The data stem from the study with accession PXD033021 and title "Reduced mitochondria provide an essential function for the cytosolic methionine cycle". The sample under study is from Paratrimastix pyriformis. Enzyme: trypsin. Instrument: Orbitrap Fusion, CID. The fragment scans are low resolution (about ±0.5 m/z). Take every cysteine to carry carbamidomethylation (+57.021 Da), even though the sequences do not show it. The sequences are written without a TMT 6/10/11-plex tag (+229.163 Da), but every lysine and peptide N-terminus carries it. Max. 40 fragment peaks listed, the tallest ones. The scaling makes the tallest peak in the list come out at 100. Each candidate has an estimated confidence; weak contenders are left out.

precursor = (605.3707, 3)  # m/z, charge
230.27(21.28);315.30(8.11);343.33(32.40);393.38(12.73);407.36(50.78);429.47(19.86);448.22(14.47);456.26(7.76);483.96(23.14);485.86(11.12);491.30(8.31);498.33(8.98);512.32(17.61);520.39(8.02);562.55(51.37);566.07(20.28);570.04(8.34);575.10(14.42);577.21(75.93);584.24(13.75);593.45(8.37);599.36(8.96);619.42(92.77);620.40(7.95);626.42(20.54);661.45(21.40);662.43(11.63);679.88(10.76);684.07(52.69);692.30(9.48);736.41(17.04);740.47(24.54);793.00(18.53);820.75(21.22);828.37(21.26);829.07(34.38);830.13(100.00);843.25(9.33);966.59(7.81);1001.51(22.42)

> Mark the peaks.
448.22 → y3+
577.21 → y4+
692.30 → y5+
1001.51 → y8+
679.88 → y9++
736.41 → y10++
343.33 → b1+
456.26 → b2+
407.36 → b3++
512.32 → b5++
619.42 → b7++
684.07 → b8++
740.47 → b9++
820.75 → b10++
315.30 → a1+
599.36 → precursor-H2O+++

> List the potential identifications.
LLKPLVDELCR
Est. probability: 0.99
Other possibilities: nothing close

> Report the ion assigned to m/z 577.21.
The ion y4+ accounts for m/z 577.21: the last 4 residues (ELCR), charge 1+.

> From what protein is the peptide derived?
Nucleolar 27S pre-rRNA processing Urb2/Npa2 C-terminal domain-containing protein (PAPYR_2978, A0ABQ8USQ2), residues 1837 to 1847.

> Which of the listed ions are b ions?
b1, b2, b3, b5, b7, b8, b9 and b10.

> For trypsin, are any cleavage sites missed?
No, none.